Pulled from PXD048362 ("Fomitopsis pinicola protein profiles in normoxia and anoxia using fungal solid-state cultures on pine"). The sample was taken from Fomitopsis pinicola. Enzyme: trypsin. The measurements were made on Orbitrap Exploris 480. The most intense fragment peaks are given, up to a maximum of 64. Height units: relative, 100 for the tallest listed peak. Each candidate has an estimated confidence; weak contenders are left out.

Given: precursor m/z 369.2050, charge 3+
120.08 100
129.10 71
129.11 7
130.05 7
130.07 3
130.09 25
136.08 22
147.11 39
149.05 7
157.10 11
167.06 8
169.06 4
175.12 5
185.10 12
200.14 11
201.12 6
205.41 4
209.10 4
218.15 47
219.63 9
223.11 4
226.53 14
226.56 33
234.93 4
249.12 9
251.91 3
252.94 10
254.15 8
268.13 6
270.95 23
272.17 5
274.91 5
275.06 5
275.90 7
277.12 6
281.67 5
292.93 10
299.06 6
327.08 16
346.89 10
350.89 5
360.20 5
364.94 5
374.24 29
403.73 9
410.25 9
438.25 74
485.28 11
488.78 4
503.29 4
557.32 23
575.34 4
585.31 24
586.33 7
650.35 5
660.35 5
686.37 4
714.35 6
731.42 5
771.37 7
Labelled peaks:
  120.08 imm F
  129.10 y(1)-H2O
  129.11 imm R
  130.09 y(1)-NH3
  147.11 y(1)
  157.10 internal GV
  169.06 b(2)-H2O
  200.14 y(2)-H2O
  201.12 y(2)-NH3
  218.15 y(2)
  219.63 b(4)-H2O++
  249.12 internal FE-CO
  277.12 internal FE
  374.24 y(4)
  403.73 y(7)++
  438.25 b(4)-H2O
  485.28 y(5)-H2O
  488.78 y(9)++
  503.29 y(5)
  585.31 b(5)-H2O
  650.35 y(6)
  714.35 b(6)-H2O
  771.37 b(7)-H2O
Sequence: EGLRFEGVAK
Confidence: firm
Also possible: none close
Modifications: none
Formula: C49H80N14O15
Protein match: dihydroxy-acid dehydratase (FOMPIDRAFT_1021759, S8EMA7)
Residues: 432-441
Stretches of unproven order: G2-L3, G7-V8